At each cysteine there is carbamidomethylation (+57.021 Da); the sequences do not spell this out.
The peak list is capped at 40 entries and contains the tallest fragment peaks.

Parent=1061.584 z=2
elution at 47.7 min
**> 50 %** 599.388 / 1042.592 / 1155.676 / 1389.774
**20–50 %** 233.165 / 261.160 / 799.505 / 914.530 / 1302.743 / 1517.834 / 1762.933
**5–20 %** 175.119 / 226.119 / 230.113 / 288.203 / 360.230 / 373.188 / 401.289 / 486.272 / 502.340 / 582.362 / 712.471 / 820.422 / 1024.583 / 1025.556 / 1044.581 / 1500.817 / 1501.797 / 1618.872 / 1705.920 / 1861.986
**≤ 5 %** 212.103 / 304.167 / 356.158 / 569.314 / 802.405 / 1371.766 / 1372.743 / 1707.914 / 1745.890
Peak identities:
175.119,y(1)
288.203,y(2)
401.289,y(3)
502.340,y(4)
599.388,y(5)
712.471,y(6)
799.505,y(7)
914.530,y(8)
1042.592,y(9)
1155.676,y(10)
1302.743,y(11)
1389.774,y(12)
1517.834,y(13)
1618.872,y(14)
1705.920,y(15)
1762.933,y(16)
261.160,b(2)
360.230,b(3)
820.422,b(8)
582.362,y(5)-NH3
1024.583,y(9)-H2O
1025.556,y(9)-NH3
1371.766,y(12)-H2O
1372.743,y(12)-NH3
1500.817,y(13)-NH3
486.272,b(5)-H2O
802.405,b(8)-H2O
233.165,a(2)
212.103,int. TQ-H2O
230.113,int. TQ
304.167,int. FVG
Ranking: {"LFVGSTQSFLQDSLPTLLR": "99%"}
Modified residues: none
Elemental formula: C97H156N24O29
Calculated monoisotopic mass: 2121.1470 Da
Explained intensity: 93%
Bonds covered: 17 of 18
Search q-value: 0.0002
Neutral mass: 2121.153 Da
Order not shown by the fragments: L1-F2

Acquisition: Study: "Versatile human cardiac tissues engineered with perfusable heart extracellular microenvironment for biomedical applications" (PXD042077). The sample derives from Sus scrofa domesticus. Conditions of this sample: material: decellularized heart extracellular matrix hydrogel. Proteolysis: trypsin. Run on Q Exactive HF, fragmented with HCD.